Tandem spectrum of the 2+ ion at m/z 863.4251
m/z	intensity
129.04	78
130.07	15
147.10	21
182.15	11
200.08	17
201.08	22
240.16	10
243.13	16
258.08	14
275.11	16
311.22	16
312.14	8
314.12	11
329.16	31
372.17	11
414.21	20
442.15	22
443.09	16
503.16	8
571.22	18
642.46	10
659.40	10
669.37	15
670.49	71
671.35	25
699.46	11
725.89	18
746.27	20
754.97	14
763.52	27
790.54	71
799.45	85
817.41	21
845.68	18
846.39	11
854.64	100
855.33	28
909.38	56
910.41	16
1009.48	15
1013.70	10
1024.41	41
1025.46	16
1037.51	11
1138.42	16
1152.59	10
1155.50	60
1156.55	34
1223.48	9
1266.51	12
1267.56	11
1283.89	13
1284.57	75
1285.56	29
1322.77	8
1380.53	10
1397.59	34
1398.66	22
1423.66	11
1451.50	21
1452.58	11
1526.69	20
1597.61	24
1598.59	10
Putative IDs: {"KAEIEMDYSRNLEK": "99%"}
PTMs: none
Formula: C73H120N20O26S
Calculated mass: 1724.8403 Da
Precursor error: -2.7 ppm
Matched intensity: 72%
Bonds covered: 13 of 13
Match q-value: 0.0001
Observed mass: 1724.836 Da
Stretches of unproven order: none
Ion assignments: 129.04 = y1-H2O, 147.10 = y1, 182.15 = b2-H2O, 200.08 = b2, 258.08 = y2-H2O, 311.22 = b3-H2O, 329.16 = b3, 372.17 = y3-NH3, 414.21 = a4, 442.15 = b4, 503.16 = y4, 571.22 = b5, 659.40 = y5, 669.37 = b11++, 699.46 = y11++, 725.89 = b12++, 746.27 = y6, 754.97 = y12-H2O++, 790.54 = b13++ or y13-H2O++, 799.45 = y13++, 817.41 = b7, 854.64 = precursor-H2O++, 909.38 = y7, 910.41 = y7 isotope, 1024.41 = y8, 1025.46 = y8 isotope, 1138.42 = y9-NH3, 1155.50 = y9, 1156.55 = y9 isotope, 1223.48 = b10, 1266.51 = y10-H2O, 1267.56 = y10-H2O isotope, 1284.57 = y10, 1285.56 = y10 isotope, 1397.59 = y11, 1398.66 = y11 isotope, 1526.69 = y12, 1597.61 = y13, 1598.59 = y13 isotope

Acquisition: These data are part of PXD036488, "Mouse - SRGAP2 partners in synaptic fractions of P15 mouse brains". The sample material stems from Mus musculus. Synaptic membranes were prepared by subcellular fractionation and solubilised in CHAPS, then co-immunoprecipitated with antibody cross-linked to protein G magnetic beads. Proteins were digested on the beads with trypsin/LysC and desalted on C18 StageTips. LC-MS/MS was run on an Orbitrap Fusion. Conditions of this sample: strain: Swiss; material: brain synaptic membrane fraction; time: postnatal day 15; extract: co-immunoprecipitation, on-bead tryptic digest. The proteins underwent trypsin digestion. Instrument: Orbitrap Fusion; fragmentation: HCD. Fragment tolerance: 0.5 m/z.